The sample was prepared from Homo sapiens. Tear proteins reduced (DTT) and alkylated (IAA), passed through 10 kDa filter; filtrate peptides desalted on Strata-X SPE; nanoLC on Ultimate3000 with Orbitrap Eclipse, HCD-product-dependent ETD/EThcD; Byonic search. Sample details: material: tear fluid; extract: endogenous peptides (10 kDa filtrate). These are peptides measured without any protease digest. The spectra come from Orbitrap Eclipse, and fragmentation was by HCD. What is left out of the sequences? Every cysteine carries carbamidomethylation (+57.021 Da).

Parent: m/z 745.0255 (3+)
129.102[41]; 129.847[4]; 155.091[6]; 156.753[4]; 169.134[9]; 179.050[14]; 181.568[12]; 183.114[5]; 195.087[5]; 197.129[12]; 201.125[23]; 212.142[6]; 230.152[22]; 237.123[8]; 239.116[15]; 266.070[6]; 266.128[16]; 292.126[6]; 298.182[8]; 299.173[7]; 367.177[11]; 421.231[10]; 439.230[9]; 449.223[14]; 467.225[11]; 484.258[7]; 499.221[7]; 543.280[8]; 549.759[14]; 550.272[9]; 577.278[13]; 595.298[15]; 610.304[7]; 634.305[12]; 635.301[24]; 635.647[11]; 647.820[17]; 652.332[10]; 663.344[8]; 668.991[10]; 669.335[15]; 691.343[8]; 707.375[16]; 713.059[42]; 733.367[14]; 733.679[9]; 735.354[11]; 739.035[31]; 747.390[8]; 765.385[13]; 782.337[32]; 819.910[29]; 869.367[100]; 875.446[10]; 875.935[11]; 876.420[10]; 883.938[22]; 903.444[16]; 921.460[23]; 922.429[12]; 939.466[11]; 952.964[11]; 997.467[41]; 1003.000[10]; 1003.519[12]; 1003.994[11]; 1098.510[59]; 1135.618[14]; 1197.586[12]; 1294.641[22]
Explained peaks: 869.367 y7+; 1098.510 y9+; 997.467 y8+; 782.337 y6+; 739.035 p-H2O+++; 819.910 y15++; 201.125 a2+; 921.460 b9-H2O+; 230.152 TK internal; 1294.641 y11+; 883.938 y16++; 647.820 y11++; 266.128 HQ internal; 239.116 TH internal; 595.298 b5+; 179.050 y1+; 449.223 b4-H2O+; 549.759 y9++; 765.385 b7+; 577.278 b5-H2O+; 634.305 b6-H2O+; 922.429 b9-NH3+; 197.129 PV internal; 1197.586 y10+; 939.466 b9+; 367.177 THQ internal; 467.225 b4+; 1003.000 y18++; 169.134 PV-CO internal; 747.390 b7-H2O+; 691.343 y12++; 299.173 QGL internal; 610.304 b12-NH3++; 212.142 TK-H2O internal
Sequences that fit: {"EVTHQGLSSPVTKSFNRGEC": "99%"}
PTMs: only the fixed ones; Error: -2.1 ppm; Explained intensity: 61%; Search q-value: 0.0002; Observed mass: 2232.055 Da; Stretches of unproven order: E1-V2, T3-H4, G6-L7, F15-E19